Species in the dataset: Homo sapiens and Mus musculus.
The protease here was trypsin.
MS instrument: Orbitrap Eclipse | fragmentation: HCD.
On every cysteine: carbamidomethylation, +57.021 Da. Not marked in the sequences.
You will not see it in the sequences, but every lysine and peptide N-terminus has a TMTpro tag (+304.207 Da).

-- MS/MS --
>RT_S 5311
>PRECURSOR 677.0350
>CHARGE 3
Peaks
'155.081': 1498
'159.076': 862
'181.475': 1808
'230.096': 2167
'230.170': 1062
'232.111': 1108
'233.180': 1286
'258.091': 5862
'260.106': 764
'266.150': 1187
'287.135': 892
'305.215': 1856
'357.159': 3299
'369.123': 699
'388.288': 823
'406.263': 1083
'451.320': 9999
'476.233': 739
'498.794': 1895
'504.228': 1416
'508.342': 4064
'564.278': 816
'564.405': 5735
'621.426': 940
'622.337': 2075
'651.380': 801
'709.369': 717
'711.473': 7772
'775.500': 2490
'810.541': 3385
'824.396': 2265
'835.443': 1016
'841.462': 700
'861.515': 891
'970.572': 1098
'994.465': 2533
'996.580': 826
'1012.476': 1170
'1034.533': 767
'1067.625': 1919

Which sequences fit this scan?
TTDSDTSIEPGLGK - firm

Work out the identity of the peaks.
whole tag = 305.215; b1 = 406.263; y1 = 451.320; y2 = 508.342; y3 = 621.426; b3 = 622.337; b4 = 709.369; y5 = 775.500; b5 = 824.396; b7-H2O = 994.465; b7 = 1012.476

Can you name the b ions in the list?
b1, b3, b4, b5 and b7.

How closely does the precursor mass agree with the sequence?
The calculated value is m/z 677.0363, and the resulting error is -2.0 ppm.